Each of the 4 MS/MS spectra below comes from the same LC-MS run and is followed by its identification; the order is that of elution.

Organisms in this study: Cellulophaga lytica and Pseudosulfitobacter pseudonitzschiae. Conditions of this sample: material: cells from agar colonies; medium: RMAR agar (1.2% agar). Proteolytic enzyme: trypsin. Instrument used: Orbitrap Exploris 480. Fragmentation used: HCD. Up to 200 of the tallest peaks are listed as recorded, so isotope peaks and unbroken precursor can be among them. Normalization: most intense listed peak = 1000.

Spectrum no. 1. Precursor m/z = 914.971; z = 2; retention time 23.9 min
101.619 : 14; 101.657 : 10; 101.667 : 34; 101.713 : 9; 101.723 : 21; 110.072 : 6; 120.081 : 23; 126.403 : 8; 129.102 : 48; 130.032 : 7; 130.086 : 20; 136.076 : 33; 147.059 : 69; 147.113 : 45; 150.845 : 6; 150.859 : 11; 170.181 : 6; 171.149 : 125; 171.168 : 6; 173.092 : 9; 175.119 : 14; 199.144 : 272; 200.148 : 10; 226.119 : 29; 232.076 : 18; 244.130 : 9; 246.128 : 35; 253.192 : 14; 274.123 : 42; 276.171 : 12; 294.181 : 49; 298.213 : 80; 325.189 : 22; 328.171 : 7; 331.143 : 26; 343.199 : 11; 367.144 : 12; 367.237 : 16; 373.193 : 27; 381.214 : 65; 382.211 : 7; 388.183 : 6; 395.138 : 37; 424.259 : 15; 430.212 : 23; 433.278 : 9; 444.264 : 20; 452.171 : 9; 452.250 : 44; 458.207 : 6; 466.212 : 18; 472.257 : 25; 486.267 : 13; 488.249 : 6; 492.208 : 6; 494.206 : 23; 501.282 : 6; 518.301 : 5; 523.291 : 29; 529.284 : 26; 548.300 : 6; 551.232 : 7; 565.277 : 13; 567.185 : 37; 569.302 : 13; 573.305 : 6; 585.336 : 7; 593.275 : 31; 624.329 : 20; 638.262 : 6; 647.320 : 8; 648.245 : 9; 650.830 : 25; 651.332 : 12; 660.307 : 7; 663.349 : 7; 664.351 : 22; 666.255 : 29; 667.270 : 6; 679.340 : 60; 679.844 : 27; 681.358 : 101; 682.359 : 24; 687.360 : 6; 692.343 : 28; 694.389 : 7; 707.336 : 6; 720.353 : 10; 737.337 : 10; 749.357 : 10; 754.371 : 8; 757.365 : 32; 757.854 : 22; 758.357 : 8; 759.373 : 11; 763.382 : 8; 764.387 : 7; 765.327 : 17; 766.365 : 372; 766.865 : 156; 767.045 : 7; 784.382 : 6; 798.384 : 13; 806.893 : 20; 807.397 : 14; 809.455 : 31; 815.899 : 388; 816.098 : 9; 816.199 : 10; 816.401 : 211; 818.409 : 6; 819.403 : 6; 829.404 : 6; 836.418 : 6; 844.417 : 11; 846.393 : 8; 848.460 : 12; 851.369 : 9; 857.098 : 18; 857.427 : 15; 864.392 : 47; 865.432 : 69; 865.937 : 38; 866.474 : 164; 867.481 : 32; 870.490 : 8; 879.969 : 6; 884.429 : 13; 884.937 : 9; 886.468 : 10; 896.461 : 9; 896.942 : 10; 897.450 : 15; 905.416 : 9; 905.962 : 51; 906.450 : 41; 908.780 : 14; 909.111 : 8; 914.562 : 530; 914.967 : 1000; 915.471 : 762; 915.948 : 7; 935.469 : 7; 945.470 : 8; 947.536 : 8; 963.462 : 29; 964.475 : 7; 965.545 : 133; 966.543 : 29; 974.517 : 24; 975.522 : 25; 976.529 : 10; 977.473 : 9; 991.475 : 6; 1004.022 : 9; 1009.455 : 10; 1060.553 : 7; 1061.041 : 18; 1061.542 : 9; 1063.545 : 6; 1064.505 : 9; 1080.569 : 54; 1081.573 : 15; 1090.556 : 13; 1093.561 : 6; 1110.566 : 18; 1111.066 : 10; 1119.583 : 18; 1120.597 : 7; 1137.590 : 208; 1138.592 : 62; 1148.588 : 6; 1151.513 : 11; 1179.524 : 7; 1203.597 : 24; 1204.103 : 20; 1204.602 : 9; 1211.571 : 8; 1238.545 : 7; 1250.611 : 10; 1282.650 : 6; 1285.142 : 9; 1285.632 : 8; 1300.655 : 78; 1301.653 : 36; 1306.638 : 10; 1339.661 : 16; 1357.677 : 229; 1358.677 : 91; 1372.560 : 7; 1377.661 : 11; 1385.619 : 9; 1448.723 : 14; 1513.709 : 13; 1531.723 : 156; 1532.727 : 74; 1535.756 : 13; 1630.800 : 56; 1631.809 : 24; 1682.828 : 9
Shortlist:
* VVVC[+71.0371]GYGDVGKGTAASFK 0.90
From protein: Adenosylhomocysteinase (ahcY, F0RE81) | Protein's organism: Cellulophaga lytica
Matched peaks: 120.081 imm. F, 129.102 y1-H2O, 130.086 y1-NH3, 136.076 imm. Y, 147.113 y1, 171.149 a2, 173.092 internal TA, 199.144 b2, 200.148 b2 iso1, 226.119 internal TAA-H2O, 232.076 internal C[+71.0371]G, 244.130 internal TAA, 246.128 internal VC[+71.0371]-CO, 274.123 internal VC[+71.0371], 276.171 y2-H2O, 294.181 y2, 298.213 b3, 331.143 internal VC[+71.0371]G, 373.193 internal VVC[+71.0371], 381.214 y3, 395.138 internal C[+71.0371]GY, 430.212 internal VVC[+71.0371]G, 444.264 a4, 452.250 y4, 472.257 b4, 494.206 internal VC[+71.0371]GY, 523.291 y5, 529.284 b5, 569.302 y12^2+, 624.329 y6, 650.830 y13^2+, 651.332 y13^2+ iso1, 663.349 y7-H2O, 664.351 a6, 679.340 y14^2+, 679.844 y14^2+ iso1, 681.358 y7, 682.359 y7 iso1, 692.343 b6, 757.365 y15-H2O^2+, 757.854 y15-NH3^2+, 758.357 y15-NH3^2+ iso1, 759.373 b16-H2O^2+, 766.365 y15^2+, 766.865 y15^2+ iso1, 806.893 y16-H2O^2+, 807.397 y16-H2O^2+ iso1, 809.455 y8, 815.899 y16^2+, 816.401 y16^2+ iso1, 848.460 y9-H2O, 864.392 b8, 865.432 y17^2+, 865.937 y17^2+ iso1, 866.474 y9, 867.481 y9 iso1, 905.962 precursor-H2O^2+, 906.450 precursor-NH3^2+, 914.967 precursor^2+, 915.471 precursor^2+ iso1, 935.469 a9, 947.536 y10-H2O, 963.462 b9, 965.545 y10, 966.543 y10 iso1, 1063.545 y11-NH3, 1080.569 y11, 1081.573 y11 iso1, 1119.583 y12-H2O, 1137.590 y12, 1138.592 y12 iso1, 1148.588 b11, 1282.650 y13-H2O, 1300.655 y13, 1301.653 y13 iso1, 1306.638 b13, 1339.661 y14-H2O, 1357.677 y14, 1358.677 y14 iso1, 1448.723 b15, 1513.709 y15-H2O, 1531.723 y15, 1532.727 y15 iso1, 1535.756 b16, 1630.800 y16, 1631.809 y16 iso1, 1682.828 b17

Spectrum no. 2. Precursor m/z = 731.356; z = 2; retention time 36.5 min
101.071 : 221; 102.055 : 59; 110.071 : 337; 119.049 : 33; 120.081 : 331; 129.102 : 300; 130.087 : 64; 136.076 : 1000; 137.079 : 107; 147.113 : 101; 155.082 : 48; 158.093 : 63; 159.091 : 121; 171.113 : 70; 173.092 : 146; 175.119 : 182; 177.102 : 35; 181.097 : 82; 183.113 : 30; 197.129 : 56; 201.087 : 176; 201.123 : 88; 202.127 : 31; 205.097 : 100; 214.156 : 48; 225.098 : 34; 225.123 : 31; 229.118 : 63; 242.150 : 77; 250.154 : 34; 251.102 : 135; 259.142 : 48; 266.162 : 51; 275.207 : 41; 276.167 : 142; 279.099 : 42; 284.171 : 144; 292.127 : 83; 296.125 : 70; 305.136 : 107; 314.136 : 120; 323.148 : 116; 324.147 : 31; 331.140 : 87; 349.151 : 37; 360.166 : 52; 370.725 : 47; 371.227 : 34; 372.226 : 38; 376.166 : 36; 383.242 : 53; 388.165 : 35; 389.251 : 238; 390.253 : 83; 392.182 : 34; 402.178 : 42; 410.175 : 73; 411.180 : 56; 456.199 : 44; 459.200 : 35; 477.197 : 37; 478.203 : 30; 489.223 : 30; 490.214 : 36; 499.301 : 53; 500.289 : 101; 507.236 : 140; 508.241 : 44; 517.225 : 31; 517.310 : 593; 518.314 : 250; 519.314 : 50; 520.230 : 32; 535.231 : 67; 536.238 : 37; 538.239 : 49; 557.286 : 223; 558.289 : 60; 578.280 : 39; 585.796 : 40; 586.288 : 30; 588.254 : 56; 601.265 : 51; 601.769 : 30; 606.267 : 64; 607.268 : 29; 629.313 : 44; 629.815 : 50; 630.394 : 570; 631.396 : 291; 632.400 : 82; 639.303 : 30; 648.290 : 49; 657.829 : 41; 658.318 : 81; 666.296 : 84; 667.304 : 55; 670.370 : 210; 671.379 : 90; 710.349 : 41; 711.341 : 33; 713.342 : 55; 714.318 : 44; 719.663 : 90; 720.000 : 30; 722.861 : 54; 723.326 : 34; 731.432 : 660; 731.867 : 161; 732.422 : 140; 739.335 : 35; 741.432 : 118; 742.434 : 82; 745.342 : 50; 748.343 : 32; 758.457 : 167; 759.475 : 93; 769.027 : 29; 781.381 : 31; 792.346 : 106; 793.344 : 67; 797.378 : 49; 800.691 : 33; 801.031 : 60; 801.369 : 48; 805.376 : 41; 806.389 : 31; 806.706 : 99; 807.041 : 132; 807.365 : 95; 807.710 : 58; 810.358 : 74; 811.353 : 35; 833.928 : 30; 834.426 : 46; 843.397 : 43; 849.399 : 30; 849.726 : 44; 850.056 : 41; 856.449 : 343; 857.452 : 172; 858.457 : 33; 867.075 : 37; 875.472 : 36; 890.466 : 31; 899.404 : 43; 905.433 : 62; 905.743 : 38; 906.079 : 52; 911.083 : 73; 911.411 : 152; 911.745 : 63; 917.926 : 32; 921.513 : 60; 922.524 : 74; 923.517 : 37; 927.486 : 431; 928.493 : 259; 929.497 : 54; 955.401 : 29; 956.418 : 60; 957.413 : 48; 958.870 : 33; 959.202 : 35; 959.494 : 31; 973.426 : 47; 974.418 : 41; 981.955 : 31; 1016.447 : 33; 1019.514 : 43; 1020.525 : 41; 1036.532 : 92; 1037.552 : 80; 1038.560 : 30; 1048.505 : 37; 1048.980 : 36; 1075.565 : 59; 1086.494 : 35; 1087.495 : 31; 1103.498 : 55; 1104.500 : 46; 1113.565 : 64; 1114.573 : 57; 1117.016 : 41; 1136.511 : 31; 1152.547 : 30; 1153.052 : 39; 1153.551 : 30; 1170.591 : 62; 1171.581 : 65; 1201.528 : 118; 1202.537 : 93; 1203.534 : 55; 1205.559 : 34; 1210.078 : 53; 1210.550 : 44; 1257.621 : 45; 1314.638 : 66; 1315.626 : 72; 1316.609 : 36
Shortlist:
* FGSGWAWLC[+71.0371]VHK 0.90
From protein: Superoxide dismutase (Celly_1246, F0RGP5) | Protein's organism: Cellulophaga lytica
Matched peaks: 110.071 imm. H, 120.081 imm. F, 129.102 y1-H2O, 130.087 y1-NH3, 147.113 y1, 159.091 imm. W, 177.102 a2, 205.097 b2, 266.162 y2-H2O, 284.171 y2, 292.127 b3, 331.140 b4-H2O, 349.151 b4, 383.242 y3, 388.165 internal GSGW, 402.178 internal SGWA, 411.180 internal C[+71.0371]VH, 507.236 a5, 508.241 a5 iso1, 517.225 b5-H2O, 535.231 b5, 536.238 b5 iso1, 557.286 y4, 558.289 y4 iso1, 585.796 y9^2+, 588.254 b6-H2O, 606.267 b6, 607.268 b6 iso1, 629.313 y10^2+, 629.815 y10^2+ iso1, 657.829 y11^2+, 670.370 y5, 671.379 y5 iso1, 792.346 b7, 793.344 b7 iso1, 856.449 y6, 857.452 y6 iso1, 858.457 y6 iso2, 905.433 b8, 927.486 y7, 928.493 y7 iso1, 929.497 y7 iso2, 1113.565 y8, 1114.573 y8 iso1, 1170.591 y9, 1257.621 y10, 1314.638 y11

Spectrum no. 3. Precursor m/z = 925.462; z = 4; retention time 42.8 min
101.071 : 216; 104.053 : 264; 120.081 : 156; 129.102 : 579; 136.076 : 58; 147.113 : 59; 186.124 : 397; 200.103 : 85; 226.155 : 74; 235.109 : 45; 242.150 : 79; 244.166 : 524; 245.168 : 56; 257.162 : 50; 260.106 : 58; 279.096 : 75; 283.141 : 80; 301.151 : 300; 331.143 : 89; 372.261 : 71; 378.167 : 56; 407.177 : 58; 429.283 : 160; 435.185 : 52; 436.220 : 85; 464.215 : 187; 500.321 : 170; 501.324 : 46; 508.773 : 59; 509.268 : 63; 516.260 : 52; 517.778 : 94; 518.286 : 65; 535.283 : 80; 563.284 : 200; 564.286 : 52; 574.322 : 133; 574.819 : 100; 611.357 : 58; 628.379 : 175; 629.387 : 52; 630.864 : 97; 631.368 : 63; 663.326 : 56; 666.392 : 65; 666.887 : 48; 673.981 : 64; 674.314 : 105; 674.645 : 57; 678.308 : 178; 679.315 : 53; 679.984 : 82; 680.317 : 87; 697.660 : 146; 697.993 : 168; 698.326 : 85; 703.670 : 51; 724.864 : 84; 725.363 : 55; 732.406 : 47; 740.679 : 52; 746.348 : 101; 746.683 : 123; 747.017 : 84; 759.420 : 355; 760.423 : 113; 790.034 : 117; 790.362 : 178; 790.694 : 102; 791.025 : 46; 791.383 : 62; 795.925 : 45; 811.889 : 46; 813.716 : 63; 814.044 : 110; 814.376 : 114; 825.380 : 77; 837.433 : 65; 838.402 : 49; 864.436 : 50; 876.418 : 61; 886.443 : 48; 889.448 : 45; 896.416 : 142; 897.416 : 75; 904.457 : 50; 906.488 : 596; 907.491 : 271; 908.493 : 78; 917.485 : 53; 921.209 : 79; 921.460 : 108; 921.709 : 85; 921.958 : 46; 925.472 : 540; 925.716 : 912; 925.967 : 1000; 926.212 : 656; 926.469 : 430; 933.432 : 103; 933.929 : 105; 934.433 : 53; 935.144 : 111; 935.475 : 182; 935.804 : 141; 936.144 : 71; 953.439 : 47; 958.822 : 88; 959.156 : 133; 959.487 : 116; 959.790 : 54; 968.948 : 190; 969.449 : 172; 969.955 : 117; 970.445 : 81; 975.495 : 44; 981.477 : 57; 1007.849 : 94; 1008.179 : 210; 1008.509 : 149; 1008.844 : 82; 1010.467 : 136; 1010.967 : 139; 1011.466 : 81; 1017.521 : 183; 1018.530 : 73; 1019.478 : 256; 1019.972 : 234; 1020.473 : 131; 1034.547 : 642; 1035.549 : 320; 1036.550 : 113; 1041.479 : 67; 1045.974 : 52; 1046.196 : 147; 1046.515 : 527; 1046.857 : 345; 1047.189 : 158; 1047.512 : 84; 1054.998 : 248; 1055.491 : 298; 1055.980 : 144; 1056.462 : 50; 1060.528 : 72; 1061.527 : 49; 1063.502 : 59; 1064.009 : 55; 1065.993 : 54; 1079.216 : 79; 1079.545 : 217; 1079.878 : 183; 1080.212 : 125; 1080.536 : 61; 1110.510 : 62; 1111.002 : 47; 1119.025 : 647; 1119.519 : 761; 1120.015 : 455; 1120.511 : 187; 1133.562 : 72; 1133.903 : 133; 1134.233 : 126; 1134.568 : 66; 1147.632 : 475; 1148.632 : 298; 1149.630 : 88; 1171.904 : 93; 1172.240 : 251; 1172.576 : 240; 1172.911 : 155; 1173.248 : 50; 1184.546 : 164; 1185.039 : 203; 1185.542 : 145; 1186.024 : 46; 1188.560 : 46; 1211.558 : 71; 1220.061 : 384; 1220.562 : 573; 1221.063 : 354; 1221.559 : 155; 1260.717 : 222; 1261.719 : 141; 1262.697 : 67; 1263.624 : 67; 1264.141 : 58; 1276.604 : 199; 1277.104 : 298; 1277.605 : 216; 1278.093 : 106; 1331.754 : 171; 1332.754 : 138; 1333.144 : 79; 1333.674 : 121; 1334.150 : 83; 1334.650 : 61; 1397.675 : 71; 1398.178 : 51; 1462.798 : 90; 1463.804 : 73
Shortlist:
* GKDYVDFAPDRIAC[+71.0371]QDATAQMALLQFMQAGKPK 0.90
From protein: Aconitate hydratase A (Celly_0466, F0R9H9) | Protein's organism: Cellulophaga lytica
Matched peaks: 101.071 imm. Q, 104.053 imm. M, 120.081 imm. F, 129.102 y1-H2O, 136.076 imm. Y, 147.113 y1, 186.124 b2, 200.103 internal AQ, 226.155 y2-H2O, 242.150 y5-NH3^2+, 244.166 y2, 245.168 y2 iso1, 257.162 internal AGK, 260.106 internal QM, 279.096 internal DY, 283.141 b3-H2O, 301.151 b3, 331.143 b6-NH3^2+, 372.261 y3, 378.167 internal DYV, 407.177 internal QFM, 429.283 y4, 436.220 a4, 464.215 b4, 500.321 y5, 501.324 y5 iso1, 509.268 y9-NH3^2+, 517.778 y9^2+, 563.284 b5, 564.286 b5 iso1, 574.322 y10^2+, 574.819 y10^2+ iso1, 611.357 y6-NH3, 628.379 y6, 629.387 y6 iso1, 630.864 y11^2+, 631.368 y11^2+ iso1, 678.308 b6, 679.315 b6 iso1, 679.984 b18^3+, 680.317 b18^3+ iso1, 703.670 b19^3+, 724.864 b13^2+, 725.363 b13^2+ iso1, 746.348 b20^3+, 746.683 b20^3+ iso1, 747.017 b20^3+ iso2, 759.420 y7, 760.423 y7 iso1, 790.034 b21^3+, 790.362 b21^3+ iso1, 790.694 b21^3+ iso2, 791.025 b21^3+ iso3, 795.925 y14^2+, 811.889 b14^2+, 813.716 b22^3+, 814.044 b22^3+ iso1, 814.376 b22^3+ iso2, 825.380 b7, 896.416 b8, 897.416 b8 iso1, 906.488 y8, 907.491 y8 iso1, 908.493 y8 iso2, 917.485 y17^2+, 921.209 precursor-NH3^4+, 921.460 precursor-NH3^4+ iso1, 921.709 precursor-NH3^4+ iso2, 921.958 precursor-NH3^4+ iso3, 933.432 b16^2+, 933.929 b16^2+ iso1, 934.433 b16^2+ iso2, 935.144 y25^3+, 935.475 y25^3+ iso1, 935.804 y25^3+ iso2, 936.144 y25^3+ iso3, 958.822 y26^3+, 959.156 y26^3+ iso1, 959.487 y26^3+ iso2, 968.948 b17^2+, 969.449 b17^2+ iso1, 969.955 b17^2+ iso2, 1007.849 y27^3+, 1008.179 y27^3+ iso1, 1008.509 y27^3+ iso2, 1008.844 y27^3+ iso3, 1010.467 b18-H2O^2+, 1010.967 b18-H2O^2+ iso1, 1011.466 b18-H2O^2+ iso2, 1017.521 y9-NH3, 1018.530 y9-NH3 iso1, 1019.478 b18^2+, 1019.972 b18^2+ iso1, 1020.473 b18^2+ iso2, 1034.547 y9, 1035.549 y9 iso1, 1036.550 y9 iso2, 1046.196 y28^3+, 1054.998 b19^2+, 1055.491 b19^2+ iso1, 1079.216 y29^3+, 1079.545 y29^3+ iso1, 1079.878 y29^3+ iso2, 1080.212 y29^3+ iso3, 1110.510 b20-NH3^2+, 1111.002 b20-NH3^2+ iso1, 1119.025 b20^2+, 1119.519 b20^2+ iso1, 1120.015 b20^2+ iso2, 1120.511 b20^2+ iso3, 1133.562 y30^3+, 1133.903 y30^3+ iso1, 1134.233 y30^3+ iso2, 1134.568 y30^3+ iso3, 1147.632 y10, 1148.632 y10 iso1, 1149.630 y10 iso2, 1171.904 y31^3+, 1172.240 y31^3+ iso1, 1172.576 y31^3+ iso2, 1172.911 y31^3+ iso3, 1184.546 b21^2+, 1185.039 b21^2+ iso1, 1185.542 b21^2+ iso2, 1211.558 b22-NH3^2+, 1220.061 b22^2+, 1220.562 b22^2+ iso1, 1221.063 b22^2+ iso2, 1221.559 b22^2+ iso3, 1260.717 y11, 1261.719 y11 iso1, 1276.604 b23^2+, 1277.104 b23^2+ iso1, 1277.605 b23^2+ iso2, 1331.754 y12, 1332.754 y12 iso1, 1333.144 b24^2+, 1462.798 y13, 1463.804 y13 iso1

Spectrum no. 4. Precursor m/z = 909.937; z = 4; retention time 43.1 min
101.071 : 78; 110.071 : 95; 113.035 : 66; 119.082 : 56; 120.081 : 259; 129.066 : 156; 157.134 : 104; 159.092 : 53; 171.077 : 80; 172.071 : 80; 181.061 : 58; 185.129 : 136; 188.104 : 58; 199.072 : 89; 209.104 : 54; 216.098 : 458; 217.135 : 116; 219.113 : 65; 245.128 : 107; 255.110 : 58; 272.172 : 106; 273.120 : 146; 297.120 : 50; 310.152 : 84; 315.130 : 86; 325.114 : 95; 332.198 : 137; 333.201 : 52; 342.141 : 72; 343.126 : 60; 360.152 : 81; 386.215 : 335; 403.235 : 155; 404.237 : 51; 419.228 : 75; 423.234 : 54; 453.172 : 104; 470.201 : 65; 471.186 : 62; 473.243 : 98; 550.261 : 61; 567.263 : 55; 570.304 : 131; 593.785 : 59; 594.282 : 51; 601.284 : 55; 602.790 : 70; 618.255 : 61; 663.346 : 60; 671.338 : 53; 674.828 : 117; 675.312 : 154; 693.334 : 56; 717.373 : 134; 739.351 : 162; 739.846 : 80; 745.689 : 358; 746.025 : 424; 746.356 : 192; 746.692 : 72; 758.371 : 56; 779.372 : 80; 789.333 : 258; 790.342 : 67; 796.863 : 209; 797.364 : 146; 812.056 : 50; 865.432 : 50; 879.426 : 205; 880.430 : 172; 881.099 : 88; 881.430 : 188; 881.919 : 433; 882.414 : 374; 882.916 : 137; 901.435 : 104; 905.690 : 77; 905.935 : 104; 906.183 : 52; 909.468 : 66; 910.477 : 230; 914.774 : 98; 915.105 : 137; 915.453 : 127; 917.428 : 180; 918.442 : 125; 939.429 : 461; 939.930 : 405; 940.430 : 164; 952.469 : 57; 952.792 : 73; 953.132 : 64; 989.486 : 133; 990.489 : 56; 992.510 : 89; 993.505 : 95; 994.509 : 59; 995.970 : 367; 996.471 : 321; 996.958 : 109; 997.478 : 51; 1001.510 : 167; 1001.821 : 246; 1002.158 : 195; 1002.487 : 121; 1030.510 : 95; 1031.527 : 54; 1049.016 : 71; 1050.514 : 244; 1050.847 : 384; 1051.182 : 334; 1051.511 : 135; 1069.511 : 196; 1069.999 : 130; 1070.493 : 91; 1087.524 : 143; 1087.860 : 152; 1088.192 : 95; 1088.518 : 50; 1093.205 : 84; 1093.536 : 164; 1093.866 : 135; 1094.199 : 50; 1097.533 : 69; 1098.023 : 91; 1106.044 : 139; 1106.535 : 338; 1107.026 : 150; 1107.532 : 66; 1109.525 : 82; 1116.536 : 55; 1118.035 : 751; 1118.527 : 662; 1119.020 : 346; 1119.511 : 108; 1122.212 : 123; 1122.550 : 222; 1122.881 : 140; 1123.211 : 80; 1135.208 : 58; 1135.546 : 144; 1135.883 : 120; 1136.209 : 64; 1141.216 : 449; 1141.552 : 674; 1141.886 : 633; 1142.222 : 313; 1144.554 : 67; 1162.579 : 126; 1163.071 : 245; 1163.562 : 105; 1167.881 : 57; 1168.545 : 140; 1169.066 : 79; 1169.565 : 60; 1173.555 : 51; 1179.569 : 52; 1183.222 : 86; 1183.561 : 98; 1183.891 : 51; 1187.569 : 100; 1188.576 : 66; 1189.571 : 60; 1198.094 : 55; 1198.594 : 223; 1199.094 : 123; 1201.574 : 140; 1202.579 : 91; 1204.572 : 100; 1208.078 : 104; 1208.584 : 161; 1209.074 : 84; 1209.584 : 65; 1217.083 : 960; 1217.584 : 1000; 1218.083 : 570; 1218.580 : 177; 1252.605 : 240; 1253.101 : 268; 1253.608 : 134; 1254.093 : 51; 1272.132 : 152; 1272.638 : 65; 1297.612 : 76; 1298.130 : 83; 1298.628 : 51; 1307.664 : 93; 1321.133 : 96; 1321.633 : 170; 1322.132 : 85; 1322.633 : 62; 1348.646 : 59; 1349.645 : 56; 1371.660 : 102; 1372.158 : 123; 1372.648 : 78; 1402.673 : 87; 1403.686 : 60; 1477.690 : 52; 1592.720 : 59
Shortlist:
* TNGSQFFITHAPTPFLDGLDEFGNLKNC[+71.0371]DNPR 0.90
From protein: peptidylprolyl isomerase (Celly_0268, F0RH65) | Protein's organism: Cellulophaga lytica
Matched peaks: 101.071 imm. Q, 110.071 imm. H, 120.081 imm. F, 172.071 internal NG, 188.104 a2, 199.072 b2-NH3, 209.104 internal HA, 216.098 b2, 245.128 a3, 255.110 b3-H2O, 272.172 y2, 273.120 b3, 310.152 internal THA, 342.141 b4-H2O, 343.126 b4-NH3, 360.152 b4, 386.215 y3, 423.234 internal ITHA, 470.201 b5-H2O, 471.186 b5-NH3, 473.243 internal PFLD, 593.785 b11-H2O^2+, 594.282 b11-H2O^2+ iso1, 601.284 y10^2+, 602.790 b11^2+, 618.255 b6-NH3, 671.338 internal PTPFLD, 674.828 y11^2+, 693.334 b13-NH3^2+, 739.351 y12^2+, 739.846 y12^2+ iso1, 745.689 y19^3+, 746.025 y19^3+ iso1, 746.356 y19^3+ iso2, 746.692 y19^3+ iso3, 779.372 y20^3+, 789.333 y6, 790.342 y6 iso1, 796.863 y13^2+, 797.364 y13^2+ iso1, 881.099 y23^3+, 881.430 y23^3+ iso1, 881.919 y15^2+, 882.414 y15^2+ iso1, 882.916 y15^2+ iso2, 905.690 precursor-NH3^4+, 905.935 precursor-NH3^4+ iso1, 906.183 precursor-NH3^4+ iso2, 914.774 y24^3+, 915.105 y24^3+ iso1, 917.428 y7, 939.429 y16^2+, 939.930 y16^2+ iso1, 940.430 y16^2+ iso2, 952.469 y25^3+, 995.970 y17^2+, 996.471 y17^2+ iso1, 1030.510 y8, 1050.514 y27^3+, 1050.847 y27^3+ iso1, 1051.182 y27^3+ iso2, 1051.511 y27^3+ iso3, 1069.511 y18^2+, 1093.205 y28^3+, 1093.536 y28^3+ iso1, 1093.866 y28^3+ iso2, 1094.199 y28^3+ iso3, 1109.525 y19-NH3^2+, 1118.035 y19^2+, 1118.527 y19^2+ iso1, 1119.020 y19^2+ iso2, 1122.212 y29^3+, 1122.550 y29^3+ iso1, 1122.881 y29^3+ iso2, 1123.211 y29^3+ iso3, 1141.216 y30^3+, 1141.552 y30^3+ iso1, 1141.886 y30^3+ iso2, 1142.222 y30^3+ iso3, 1144.554 y9, 1168.545 y20^2+, 1187.569 b11-NH3, 1188.576 b11-NH3 iso1, 1189.571 b11-NH3 iso2, 1201.574 y10, 1202.579 y10 iso1, 1204.572 b11, 1208.078 y21-H2O^2+, 1208.584 y21-H2O^2+ iso1, 1217.083 y21^2+, 1217.584 y21^2+ iso1, 1218.083 y21^2+ iso2, 1218.580 y21^2+ iso3, 1252.605 y22^2+, 1253.101 y22^2+ iso1, 1253.608 y22^2+ iso2, 1321.133 y23^2+, 1321.633 y23^2+ iso1, 1322.132 y23^2+ iso2, 1322.633 y23^2+ iso3, 1348.646 y11, 1349.645 y11 iso1, 1371.660 y24^2+, 1372.158 y24^2+ iso1, 1372.648 y24^2+ iso2, 1402.673 b13, 1403.686 b13 iso1, 1477.690 y12, 1592.720 y13
Another precursor seems to contribute: LAFAIDQDRFNLNSQITDLMGNTK (3+), giving 185.129 b2, 332.198 b3, 403.235 b4, 419.228 y4, 879.426 y8, 992.510 y9